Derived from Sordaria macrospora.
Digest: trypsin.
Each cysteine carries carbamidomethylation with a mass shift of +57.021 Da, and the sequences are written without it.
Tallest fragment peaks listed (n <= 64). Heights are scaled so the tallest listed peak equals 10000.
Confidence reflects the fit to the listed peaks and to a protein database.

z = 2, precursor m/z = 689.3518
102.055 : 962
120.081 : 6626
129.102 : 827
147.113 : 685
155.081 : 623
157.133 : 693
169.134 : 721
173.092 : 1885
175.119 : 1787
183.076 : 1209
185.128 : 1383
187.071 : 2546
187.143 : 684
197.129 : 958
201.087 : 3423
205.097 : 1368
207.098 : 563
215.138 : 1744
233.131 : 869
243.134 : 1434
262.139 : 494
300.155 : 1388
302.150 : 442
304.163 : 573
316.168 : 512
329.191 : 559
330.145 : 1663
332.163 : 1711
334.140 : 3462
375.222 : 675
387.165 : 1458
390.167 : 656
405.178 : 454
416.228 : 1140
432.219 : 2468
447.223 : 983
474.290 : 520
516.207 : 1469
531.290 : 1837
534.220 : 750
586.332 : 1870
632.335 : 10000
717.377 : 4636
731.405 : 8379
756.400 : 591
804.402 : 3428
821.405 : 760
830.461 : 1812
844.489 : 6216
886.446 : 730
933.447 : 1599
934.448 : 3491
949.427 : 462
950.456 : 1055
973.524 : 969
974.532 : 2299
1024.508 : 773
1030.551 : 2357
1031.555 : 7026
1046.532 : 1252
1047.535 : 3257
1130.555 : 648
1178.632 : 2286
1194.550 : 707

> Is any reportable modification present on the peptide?
Negative.

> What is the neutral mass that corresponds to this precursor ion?
1376.689 Da. Working: subtract the proton mass 1.00728 from the m/z, then multiply by 2.

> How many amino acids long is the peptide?
The peptide is 12 residues long.

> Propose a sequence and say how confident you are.
1. EAFGELVTVQER, 0.99

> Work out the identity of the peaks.
175.119 y1 | 304.163 y2 | 432.219 y3 | 531.290 y4 | 632.335 y5 | 731.405 y6 | 844.489 y7 | 973.524 y8 | 1030.551 y9 | 201.087 b2 | 405.178 b4 | 534.220 b5 | 183.076 b2-H2O | 330.145 b3-H2O | 387.165 b4-H2O | 516.207 b5-H2O | 102.055 a1 | 173.092 a2 | 187.071 int(GE) | 205.097 int(FG) | 215.138 int(EL-CO) | 243.134 int(EL) | 300.155 int(GEL) | 334.140 int(FGE) | 447.223 int(FGEL) | 120.081 imm. F

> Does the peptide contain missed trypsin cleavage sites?
No missed cleavages.

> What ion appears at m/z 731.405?
The identity of the m/z 731.405 peak is y6: the last 6 residues (VTVQER), charge 1+.